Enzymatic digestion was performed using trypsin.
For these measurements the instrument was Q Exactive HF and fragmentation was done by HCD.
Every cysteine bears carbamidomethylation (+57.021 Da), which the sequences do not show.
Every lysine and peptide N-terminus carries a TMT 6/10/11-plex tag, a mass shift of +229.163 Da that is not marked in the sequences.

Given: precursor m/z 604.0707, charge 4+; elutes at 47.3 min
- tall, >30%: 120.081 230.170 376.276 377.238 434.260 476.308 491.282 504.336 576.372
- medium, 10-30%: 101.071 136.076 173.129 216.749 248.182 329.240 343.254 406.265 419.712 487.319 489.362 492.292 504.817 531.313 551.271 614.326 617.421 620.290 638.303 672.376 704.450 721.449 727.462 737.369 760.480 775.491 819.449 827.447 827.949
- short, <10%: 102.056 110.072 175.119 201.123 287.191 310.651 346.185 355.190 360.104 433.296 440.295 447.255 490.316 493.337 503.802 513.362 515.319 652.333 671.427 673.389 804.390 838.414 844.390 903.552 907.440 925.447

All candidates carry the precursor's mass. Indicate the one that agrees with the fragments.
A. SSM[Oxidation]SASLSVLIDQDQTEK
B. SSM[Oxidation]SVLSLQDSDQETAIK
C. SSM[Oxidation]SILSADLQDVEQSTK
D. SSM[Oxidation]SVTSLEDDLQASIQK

(D)

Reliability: high
Explained peaks:
101.071 → immonium Q
102.056 → immonium E
230.170 → intact tag
360.104 → internal-EDD
376.276 → y1
504.336 → y2
551.271 → b3
617.421 → y3
620.290 → b4-H2O
638.303 → b4
704.450 → y4
737.369 → b5
775.491 → y5
838.414 → b6
903.552 → y6
907.440 → b7-H2O
925.447 → b7